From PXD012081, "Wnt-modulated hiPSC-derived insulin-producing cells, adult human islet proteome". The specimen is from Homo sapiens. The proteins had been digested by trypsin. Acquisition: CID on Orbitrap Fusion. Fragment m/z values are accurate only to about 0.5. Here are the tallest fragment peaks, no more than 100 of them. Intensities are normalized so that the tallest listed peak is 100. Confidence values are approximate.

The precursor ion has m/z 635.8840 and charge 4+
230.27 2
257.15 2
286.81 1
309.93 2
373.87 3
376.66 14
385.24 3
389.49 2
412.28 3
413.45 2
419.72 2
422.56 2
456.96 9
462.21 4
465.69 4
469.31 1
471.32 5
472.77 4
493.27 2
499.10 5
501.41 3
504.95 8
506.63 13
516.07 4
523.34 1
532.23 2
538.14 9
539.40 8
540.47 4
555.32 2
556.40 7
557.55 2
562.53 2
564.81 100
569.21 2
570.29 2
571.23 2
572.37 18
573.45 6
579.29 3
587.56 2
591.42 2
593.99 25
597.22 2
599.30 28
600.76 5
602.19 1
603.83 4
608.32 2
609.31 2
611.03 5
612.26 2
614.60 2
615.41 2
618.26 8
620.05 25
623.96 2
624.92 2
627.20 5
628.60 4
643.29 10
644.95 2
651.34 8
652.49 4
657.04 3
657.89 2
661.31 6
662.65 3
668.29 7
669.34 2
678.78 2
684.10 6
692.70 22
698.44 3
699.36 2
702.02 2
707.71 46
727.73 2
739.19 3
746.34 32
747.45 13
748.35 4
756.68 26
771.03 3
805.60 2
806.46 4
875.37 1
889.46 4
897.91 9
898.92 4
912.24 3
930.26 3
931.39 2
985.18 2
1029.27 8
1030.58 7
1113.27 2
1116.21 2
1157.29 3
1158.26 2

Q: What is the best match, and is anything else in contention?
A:
1. [+229.1629]-QIFQPSVQQQPTK[+229.1629]PVK[+229.1629] (secure)

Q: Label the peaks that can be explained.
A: 564.81: y6(2+), 707.71: b10(2+), 746.34: b4, 599.30: y12(3+), 756.68: y9(2+), 692.70: y8(2+), 572.37: y3, 747.45: b4 M+1, 643.29: b9(2+), 897.91: y12(2+), 618.26: b3, 1030.58: y5, 573.45: y3 M+1, 471.32: b2, 579.29: b8(2+)

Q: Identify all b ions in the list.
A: b2, b3, b4, b8, b9 and b10.